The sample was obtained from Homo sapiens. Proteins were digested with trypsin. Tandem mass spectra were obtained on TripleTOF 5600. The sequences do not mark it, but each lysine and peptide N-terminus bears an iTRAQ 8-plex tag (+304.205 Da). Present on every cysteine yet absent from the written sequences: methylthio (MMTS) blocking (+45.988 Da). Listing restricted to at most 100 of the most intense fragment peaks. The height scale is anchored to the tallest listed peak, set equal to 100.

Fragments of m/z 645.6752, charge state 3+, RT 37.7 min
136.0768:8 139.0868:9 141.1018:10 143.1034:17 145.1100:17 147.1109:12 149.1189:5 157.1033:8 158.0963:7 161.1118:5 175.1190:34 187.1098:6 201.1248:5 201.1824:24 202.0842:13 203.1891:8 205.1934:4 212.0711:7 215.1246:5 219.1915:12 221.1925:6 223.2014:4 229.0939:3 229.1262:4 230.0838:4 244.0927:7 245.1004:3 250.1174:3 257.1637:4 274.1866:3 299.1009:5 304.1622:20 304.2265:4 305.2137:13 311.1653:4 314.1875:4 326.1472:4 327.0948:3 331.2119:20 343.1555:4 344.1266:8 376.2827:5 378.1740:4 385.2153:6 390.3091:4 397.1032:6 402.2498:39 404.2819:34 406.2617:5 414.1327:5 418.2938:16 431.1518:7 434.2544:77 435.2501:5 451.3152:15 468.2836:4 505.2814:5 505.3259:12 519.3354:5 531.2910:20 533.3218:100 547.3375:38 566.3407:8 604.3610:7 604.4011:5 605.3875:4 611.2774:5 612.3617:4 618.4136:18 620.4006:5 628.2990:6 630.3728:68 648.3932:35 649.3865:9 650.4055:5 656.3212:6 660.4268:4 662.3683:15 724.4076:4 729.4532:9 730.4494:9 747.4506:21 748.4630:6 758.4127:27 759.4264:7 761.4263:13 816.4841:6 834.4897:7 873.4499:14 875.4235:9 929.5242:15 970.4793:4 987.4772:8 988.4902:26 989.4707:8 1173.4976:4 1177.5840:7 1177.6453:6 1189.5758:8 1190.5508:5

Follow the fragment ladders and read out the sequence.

In neutral form, the 3+ precursor at m/z 645.6752 has a mass of 1934.004 Da.

y series, C-terminal end first, starting from the mass of water plus a proton (19.018):
y1 175.1190: +156.1012 = R
y2 274.1866: +99.0676 = V
y3 331.2119: +57.0253 = G
y4 402.2498: +71.0379 = A
y5 531.2910: +129.0412 = E
y7 758.4127: +227.1217 = maybe A + R, or L/I + N, or Q + V; order not shown
y8 873.4499: +115.0372 = D
y9 987.4772: +114.0273 = N
Going from the last y ion to the whole peptide (MH+): 947.53 = an unread stretch

b ladder as read from the N-terminus, with a proton (1.007) as the base:
b1 434.2544: +433.2471 = E with the terminal +304.21
b2 547.3375: +113.0831 = L/I
b3 648.3932: +101.0557 = T
b4 747.4506: +99.0574 = V
b5 834.4897: +87.0391 = S
b? 1177.5840: +343.0943 = an unread stretch

Joining the ladders at b 834.4897 and y 987.4772: 114.05 = N

Partial sequence: ELTVSNND[227.1217 Da]EAGVR. Each L may be isoleucine.

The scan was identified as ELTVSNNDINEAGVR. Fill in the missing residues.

- IN: calculated 227.127, observed 227.1217
The peptide's calculated mass is 1934.001 Da.

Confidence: 99%
Peak assignments: {"175.1190": "y1", "274.1866": "y2", "331.2119": "y3", "402.2498": "y4", "531.2910": "y5", "758.4127": "y7", "873.4499": "y8", "987.4772": "y9", "434.2544": "b1", "547.3375": "b2", "648.3932": "b3", "747.4506": "b4", "834.4897": "b5", "1177.5840": "b8", "257.1637": "y2-NH3", "314.1875": "y3-NH3", "385.2153": "y4-NH3", "628.2990": "y6-NH3", "630.3728": "b3-H2O", "729.4532": "b4-H2O", "816.4841": "b5-H2O", "406.2617": "a1", "519.3354": "a2", "620.4006": "a3", "431.1518": "SNND internal", "305.2137": "whole tag"}